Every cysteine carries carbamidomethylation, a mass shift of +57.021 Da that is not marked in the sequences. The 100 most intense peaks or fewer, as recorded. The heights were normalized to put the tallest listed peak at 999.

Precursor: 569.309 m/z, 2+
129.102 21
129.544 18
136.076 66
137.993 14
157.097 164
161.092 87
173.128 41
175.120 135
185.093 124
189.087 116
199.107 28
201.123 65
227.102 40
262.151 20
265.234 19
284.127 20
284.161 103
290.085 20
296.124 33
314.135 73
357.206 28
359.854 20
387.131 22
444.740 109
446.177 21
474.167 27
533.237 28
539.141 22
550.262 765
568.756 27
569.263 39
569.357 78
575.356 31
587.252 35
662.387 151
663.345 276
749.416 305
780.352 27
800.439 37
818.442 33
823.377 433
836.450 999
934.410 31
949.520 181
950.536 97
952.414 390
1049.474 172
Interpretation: TSISSSTIVSR
Probability correct: 99%
Modified residues: none
Elemental formula: C46H84N14O19
Monoisotopic mass: 1136.6037 Da
Intensity explained: 39%
Organism: Trichoplusia ni
Measured neutral mass: 1136.603 Da
Explained peaks: y8 (836.450), y7 (749.416), y9 (949.520), y6 (662.387), y1 (175.120), b2 (189.087), b3-H2O (284.161), a2 (161.092), y8-H2O (818.442), y5 (575.356), y2 (262.151)

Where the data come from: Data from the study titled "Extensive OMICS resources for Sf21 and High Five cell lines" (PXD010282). Organisms in this study: Spodoptera frugiperda and Trichoplusia ni. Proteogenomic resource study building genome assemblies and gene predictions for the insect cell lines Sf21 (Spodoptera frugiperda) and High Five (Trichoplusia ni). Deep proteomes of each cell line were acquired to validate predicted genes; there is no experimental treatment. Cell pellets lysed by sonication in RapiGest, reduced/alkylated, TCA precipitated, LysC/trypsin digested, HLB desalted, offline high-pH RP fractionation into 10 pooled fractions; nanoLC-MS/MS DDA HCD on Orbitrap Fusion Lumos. The sample: strain: High Five; material: cells; extract: tryptic peptides, high pH reversed-phase prefractionated; method: MaxQuant Andromeda peak list, HCD FTMS. Cleavage enzyme: trypsin. Charge deconvolution was applied to those fragments whose charge was readable.